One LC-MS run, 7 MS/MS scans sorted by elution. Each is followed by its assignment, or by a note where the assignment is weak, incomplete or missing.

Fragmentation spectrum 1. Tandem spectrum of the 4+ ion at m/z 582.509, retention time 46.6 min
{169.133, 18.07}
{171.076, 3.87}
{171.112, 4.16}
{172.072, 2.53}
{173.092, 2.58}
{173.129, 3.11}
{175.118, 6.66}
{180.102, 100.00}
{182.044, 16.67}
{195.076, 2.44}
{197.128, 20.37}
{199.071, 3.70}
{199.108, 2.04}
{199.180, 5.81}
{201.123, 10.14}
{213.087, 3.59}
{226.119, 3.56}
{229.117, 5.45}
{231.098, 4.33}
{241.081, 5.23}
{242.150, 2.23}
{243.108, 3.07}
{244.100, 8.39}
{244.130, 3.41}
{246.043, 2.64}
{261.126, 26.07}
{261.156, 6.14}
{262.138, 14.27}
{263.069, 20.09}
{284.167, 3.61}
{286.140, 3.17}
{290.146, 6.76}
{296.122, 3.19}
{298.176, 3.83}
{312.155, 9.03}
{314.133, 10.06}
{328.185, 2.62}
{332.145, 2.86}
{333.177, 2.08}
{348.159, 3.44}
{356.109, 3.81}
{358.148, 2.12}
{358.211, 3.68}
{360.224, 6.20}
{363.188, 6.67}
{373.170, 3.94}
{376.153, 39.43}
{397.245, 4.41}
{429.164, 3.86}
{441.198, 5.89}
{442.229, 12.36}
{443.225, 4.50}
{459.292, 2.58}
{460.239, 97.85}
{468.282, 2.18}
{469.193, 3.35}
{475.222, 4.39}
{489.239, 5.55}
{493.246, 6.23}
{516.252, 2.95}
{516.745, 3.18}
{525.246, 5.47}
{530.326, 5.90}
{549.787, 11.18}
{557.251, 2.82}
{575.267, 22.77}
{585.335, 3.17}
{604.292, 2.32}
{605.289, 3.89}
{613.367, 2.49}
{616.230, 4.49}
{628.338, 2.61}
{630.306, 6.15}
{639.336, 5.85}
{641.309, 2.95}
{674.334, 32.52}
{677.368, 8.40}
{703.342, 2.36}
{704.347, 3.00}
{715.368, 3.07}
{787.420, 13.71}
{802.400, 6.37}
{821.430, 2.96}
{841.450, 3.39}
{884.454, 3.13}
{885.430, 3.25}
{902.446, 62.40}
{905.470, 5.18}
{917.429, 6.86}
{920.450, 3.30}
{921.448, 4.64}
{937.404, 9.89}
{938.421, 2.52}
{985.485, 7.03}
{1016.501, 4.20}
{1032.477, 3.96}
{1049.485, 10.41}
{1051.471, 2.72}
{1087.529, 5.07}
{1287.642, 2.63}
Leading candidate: none found

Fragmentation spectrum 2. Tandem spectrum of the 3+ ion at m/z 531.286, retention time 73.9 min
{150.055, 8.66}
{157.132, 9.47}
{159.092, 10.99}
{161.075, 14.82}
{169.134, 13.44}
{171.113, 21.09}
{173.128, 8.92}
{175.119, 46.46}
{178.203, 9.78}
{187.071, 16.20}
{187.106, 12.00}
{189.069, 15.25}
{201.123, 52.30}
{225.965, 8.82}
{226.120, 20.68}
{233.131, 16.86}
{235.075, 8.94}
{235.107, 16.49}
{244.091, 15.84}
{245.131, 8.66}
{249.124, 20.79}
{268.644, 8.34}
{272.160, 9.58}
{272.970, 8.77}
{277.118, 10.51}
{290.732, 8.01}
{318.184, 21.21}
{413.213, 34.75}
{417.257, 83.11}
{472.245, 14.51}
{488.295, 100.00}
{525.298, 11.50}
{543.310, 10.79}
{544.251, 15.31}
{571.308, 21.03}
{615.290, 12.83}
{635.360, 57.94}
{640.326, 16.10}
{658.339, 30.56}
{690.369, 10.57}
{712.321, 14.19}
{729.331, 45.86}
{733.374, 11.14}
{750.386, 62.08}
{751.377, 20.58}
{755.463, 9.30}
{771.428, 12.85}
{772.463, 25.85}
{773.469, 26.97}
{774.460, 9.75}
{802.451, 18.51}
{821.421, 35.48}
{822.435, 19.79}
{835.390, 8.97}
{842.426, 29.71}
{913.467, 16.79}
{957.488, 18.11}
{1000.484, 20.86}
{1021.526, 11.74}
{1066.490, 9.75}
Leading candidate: DLKDVSLADFAGK(+57.02)R
Reliability: moderate
Annotation:
y4 488.30
y3 417.26
y6 750.39
y5 635.36
a2 201.12
y1 175.12
y7 821.42
b8-NH3(2+) 413.21
b6 658.34
y5(2+) 318.18
b5 571.31
b9 957.49
internal AD 187.07
b6-H2O 640.33
b4 472.25
b7 771.43
internal VS 187.11
y9 1021.53
a5 543.31
internal SLA 272.16

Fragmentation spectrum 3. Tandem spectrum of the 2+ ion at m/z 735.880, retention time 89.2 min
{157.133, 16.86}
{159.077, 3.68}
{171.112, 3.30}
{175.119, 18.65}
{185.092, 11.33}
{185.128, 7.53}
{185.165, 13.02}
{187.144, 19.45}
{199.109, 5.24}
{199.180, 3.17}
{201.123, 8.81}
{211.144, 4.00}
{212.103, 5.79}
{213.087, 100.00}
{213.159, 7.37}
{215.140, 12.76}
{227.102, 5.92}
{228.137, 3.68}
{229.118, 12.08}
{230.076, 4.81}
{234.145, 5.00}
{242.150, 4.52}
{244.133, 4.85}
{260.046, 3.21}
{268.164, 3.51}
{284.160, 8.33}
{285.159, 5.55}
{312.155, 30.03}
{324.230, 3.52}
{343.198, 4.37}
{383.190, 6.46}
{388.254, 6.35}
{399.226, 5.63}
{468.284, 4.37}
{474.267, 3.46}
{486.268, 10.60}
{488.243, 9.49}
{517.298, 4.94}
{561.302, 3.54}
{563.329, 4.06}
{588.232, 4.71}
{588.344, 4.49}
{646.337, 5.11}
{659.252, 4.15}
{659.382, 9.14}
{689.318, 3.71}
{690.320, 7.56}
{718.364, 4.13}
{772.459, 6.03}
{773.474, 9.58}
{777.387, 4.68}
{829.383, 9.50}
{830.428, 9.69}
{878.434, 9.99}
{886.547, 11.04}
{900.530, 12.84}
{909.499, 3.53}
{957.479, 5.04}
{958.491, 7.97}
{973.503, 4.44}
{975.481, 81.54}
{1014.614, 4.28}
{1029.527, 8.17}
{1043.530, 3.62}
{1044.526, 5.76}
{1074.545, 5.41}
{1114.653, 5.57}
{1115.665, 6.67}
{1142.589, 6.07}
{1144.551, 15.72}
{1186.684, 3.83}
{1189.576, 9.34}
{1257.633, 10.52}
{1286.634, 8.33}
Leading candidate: ALPDVPTMEEAGLK
Reliability: very high
Theoretical neutral mass: 1469.7436 Da | Bond coverage: 9 of 13 | Source protein: Extra-cytoplasmatic solute receptor (bug, Q1LFC4) | Position in protein: 261-274
Annotation:
y9 975.48
internal PDV 312.16
a2 157.13
y8 878.43
y9(2+) 488.24
y11 1189.58
y12 1286.63
b2 185.13
y4 388.25
y10 1074.55
y6 646.34
y9-H2O 957.48
y5 517.30
internal PTMEE 588.23
y7 777.39
internal AGL 242.15

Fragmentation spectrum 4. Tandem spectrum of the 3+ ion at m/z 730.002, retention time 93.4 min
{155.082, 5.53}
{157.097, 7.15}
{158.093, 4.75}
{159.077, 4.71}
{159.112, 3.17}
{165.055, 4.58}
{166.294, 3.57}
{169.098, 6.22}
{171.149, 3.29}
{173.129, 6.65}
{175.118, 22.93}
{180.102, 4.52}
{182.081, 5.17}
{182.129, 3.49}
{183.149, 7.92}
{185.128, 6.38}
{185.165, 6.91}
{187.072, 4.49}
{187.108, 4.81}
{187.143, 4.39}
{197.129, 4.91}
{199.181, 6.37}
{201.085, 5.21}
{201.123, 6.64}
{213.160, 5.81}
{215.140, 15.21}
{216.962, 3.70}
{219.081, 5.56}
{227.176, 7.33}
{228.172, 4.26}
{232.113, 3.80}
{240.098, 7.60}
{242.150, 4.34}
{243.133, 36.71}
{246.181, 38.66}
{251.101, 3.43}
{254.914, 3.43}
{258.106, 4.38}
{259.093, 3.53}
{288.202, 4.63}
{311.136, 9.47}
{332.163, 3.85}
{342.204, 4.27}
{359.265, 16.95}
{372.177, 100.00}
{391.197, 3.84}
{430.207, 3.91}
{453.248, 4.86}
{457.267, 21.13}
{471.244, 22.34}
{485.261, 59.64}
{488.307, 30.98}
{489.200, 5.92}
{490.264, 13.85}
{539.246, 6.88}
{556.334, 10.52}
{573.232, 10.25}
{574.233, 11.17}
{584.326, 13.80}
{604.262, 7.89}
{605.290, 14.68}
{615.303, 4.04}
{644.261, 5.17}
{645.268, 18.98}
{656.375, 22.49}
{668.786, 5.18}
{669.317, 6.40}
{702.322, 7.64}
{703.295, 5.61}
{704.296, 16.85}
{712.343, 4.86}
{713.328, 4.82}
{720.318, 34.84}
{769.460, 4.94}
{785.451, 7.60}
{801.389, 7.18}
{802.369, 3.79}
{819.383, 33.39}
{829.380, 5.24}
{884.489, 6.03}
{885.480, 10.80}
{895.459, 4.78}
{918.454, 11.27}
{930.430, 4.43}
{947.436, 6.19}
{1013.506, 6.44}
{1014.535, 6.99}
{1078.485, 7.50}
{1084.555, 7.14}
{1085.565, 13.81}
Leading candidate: EQALDYVAGYC(+57.02)VVN(+0.98)DVSER
Reliability: very high
Theoretical neutral mass: 2186.9790 Da | Bond coverage: 11 of 18 | Source protein: Fumarylacetoacetate hydrolase family protein (Rmet_0020, Q1LSH0) | Position in protein: 140-158
Annotation:
b6 720.32
b7 819.38
y1 175.12
y5 605.29
y4 490.26
y8 918.45
b3-H2O 311.14
b6-H2O 702.32
b2-H2O 240.10
y9 1078.49
b7-H2O 801.39
b5-H2O 539.25
b9 947.44
b6-NH3 703.30
y1-NH3 158.09
y16(2+) 930.43
b2 258.11
y3 391.20
b7-NH3 802.37

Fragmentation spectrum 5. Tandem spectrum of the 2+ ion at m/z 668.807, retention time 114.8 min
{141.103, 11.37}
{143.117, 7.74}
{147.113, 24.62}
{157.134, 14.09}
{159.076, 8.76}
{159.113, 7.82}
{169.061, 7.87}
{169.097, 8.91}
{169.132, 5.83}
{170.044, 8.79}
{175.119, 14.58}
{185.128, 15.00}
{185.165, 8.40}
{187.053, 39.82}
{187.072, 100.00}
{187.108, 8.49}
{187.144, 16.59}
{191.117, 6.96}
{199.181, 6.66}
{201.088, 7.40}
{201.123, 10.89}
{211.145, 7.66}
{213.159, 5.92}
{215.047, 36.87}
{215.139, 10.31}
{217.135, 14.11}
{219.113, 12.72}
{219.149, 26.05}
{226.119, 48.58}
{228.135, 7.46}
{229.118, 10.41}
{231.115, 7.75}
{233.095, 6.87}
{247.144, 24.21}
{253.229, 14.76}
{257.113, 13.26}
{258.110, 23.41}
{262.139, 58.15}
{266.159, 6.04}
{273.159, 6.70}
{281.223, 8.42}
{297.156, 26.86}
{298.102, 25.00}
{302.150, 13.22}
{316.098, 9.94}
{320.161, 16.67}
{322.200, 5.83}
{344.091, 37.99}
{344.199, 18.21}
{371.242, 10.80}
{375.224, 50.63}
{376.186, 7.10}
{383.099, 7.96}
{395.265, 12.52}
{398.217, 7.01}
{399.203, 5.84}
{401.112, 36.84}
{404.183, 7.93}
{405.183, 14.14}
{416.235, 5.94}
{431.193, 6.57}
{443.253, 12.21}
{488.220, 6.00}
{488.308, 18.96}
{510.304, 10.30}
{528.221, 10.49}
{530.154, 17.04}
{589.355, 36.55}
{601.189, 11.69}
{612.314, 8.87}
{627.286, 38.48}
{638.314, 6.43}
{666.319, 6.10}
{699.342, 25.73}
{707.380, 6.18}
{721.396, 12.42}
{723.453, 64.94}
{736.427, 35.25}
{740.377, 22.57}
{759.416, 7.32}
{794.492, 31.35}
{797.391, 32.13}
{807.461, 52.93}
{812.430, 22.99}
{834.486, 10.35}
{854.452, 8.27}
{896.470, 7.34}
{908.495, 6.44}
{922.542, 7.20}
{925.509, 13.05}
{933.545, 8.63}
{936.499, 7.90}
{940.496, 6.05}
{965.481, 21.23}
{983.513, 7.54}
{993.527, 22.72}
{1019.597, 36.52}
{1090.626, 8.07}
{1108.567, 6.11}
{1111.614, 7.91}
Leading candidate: C(+39.99)AEGEAFTLLDK
Reliability: moderate
Annotation:
y2 262.14
y7 807.46
y3 375.22
a2 187.05
b3 344.09
b2 215.05
b4 401.11
y5 589.36
y6 736.43
y1 147.11
internal AEG 258.11
y9 993.53
y4 488.31
b5 530.15
internal AFT 320.16
internal AFT-H2O 302.15
internal TLLD 443.25
b6 601.19
a3 316.10
b4-H2O 383.10
y8 936.50

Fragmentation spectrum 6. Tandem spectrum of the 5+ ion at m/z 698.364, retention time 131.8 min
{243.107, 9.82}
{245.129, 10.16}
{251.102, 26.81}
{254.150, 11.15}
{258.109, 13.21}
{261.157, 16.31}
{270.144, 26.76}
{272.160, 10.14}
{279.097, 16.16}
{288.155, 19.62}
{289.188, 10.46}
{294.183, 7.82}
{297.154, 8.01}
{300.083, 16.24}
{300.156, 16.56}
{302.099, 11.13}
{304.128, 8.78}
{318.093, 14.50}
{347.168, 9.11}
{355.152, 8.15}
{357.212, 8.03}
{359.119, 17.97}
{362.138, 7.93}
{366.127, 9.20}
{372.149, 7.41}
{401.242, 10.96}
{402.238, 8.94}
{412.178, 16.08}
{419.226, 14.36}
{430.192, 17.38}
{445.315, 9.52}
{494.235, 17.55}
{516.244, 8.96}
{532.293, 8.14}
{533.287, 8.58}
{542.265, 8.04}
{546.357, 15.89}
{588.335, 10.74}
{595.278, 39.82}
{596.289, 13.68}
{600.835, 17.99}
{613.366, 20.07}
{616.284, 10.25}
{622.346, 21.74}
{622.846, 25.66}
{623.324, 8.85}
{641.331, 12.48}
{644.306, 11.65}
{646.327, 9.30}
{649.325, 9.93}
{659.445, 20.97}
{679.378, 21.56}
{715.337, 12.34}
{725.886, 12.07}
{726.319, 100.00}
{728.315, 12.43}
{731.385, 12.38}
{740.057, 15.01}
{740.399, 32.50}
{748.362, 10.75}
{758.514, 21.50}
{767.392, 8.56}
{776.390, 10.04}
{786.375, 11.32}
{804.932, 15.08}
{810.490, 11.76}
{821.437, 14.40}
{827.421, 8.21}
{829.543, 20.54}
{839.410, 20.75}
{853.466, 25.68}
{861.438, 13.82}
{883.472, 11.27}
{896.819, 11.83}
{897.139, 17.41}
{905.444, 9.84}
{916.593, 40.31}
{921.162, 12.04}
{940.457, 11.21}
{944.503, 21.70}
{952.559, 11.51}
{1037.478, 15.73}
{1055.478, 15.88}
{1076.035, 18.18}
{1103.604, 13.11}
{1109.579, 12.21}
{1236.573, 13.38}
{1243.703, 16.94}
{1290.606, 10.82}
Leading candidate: none found

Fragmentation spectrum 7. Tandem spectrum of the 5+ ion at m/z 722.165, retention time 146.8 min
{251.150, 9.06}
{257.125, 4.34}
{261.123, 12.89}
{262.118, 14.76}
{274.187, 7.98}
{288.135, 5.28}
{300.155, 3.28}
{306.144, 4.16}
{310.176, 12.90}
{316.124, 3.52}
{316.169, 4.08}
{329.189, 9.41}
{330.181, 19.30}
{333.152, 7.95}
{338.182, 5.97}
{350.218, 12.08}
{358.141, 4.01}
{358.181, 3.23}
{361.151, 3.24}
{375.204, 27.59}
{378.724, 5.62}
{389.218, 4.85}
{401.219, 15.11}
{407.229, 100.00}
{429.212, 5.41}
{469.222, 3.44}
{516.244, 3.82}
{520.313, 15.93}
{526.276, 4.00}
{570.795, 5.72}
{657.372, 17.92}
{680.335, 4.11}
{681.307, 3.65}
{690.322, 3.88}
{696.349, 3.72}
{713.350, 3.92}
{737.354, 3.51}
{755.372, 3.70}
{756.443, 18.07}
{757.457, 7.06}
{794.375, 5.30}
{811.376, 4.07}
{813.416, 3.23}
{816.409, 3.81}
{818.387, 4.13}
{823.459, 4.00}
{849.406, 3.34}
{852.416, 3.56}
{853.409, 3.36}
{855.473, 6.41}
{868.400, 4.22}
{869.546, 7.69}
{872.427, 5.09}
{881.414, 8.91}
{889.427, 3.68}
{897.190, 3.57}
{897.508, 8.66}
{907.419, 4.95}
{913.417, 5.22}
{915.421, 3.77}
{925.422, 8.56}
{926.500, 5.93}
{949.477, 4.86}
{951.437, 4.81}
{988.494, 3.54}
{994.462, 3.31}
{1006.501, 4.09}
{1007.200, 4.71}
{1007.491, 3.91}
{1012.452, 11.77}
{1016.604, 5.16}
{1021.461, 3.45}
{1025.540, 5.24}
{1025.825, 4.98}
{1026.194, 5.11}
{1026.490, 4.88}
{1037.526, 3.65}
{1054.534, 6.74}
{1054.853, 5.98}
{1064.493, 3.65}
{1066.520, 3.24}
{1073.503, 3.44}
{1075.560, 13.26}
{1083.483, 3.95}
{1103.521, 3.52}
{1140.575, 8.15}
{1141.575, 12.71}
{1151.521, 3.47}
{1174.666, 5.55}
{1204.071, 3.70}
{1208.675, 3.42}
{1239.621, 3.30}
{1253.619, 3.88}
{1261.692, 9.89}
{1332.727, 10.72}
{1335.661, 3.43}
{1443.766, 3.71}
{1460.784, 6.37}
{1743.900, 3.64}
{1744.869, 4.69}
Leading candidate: LNFASGGNGGISHLMPEMFK(+58.01)QASGTFIVHIPYK
Reliability: moderate
Annotation:
y3 407.23
b3 375.20
y6 756.44
y5 657.37
y4 520.31
internal NF 262.12
y2 310.18
internal PY 261.12
y19(2+) 1141.58
internal IVH 350.22
y12 1332.73
y11 1261.69
y5(2+) 329.19
internal HL 251.15
y29(3+) 1054.53
y13 1460.78
internal ISH 338.18
y6(2+) 378.72
y10 1174.67
b4-NH3 429.21
internal FAS-H2O 288.14
b26(3+) 913.42
y8 1016.60
b18(2+) 907.42
y25(3+) 949.48
y3-H2O 389.22
internal FAS 306.14
b9 818.39
y27(3+) 1006.50
internal MPE 358.14
b5-NH3 516.24
y13-NH3 1443.77
b11 988.49
internal SGGN 316.12
internal SHLM 469.22
b3-NH3 358.18

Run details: Sample: Cupriavidus metallidurans CH34. Experimental condition: medium: Tris-buffered mineral salt medium with sodium gluconate. Protein digestion was performed with trypsin. Fragmentation: HCD; instrument: Orbitrap Exploris 480.